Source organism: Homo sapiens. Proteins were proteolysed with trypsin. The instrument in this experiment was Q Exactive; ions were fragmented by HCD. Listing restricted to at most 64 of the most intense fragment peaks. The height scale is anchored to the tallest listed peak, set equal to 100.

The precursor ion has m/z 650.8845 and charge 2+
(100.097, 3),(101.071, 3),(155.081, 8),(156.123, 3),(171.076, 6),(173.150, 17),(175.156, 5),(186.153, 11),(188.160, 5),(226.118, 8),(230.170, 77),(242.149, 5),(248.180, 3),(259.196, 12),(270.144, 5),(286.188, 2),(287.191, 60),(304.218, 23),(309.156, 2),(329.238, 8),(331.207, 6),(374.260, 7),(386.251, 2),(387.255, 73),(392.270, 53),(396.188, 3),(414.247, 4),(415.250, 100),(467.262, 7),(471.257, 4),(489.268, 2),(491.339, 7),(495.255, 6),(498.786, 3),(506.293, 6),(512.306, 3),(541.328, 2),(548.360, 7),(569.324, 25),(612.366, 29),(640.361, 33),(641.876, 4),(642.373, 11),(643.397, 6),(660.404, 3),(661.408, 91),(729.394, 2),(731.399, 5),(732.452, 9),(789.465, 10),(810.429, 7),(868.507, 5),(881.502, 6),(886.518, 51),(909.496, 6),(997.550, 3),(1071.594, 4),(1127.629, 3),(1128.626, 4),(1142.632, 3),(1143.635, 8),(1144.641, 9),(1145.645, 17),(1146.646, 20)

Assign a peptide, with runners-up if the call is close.
[TMT6plex]-GQPGAVGEK[TMT6plex] [95%]

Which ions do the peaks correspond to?
m/z 101.071: Q immonium
m/z 155.081: PG internal
m/z 226.118: QP internal
m/z 230.170: cleaved tag
m/z 259.196: a1
m/z 287.191: b1
m/z 331.207: y4++
m/z 387.255: a2
m/z 415.250: b2
m/z 498.786: y8-H2O++
m/z 512.306: b3
m/z 541.328: a4
m/z 569.324: b4
m/z 612.366: a5
m/z 640.361: b5
m/z 641.876: precursor-H2O++
m/z 642.373: precursor-NH3++
m/z 643.397: y4-H2O
m/z 661.408: y4
m/z 732.452: y5
m/z 789.465: y6
m/z 868.507: y7-H2O
m/z 886.518: y7
m/z 997.550: y8-NH3

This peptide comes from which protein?
Collagen alpha-3(V) chain (COL5A3, P25940), residues 1196 to 1204.

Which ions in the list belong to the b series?
b1, b2, b3, b4 and b5.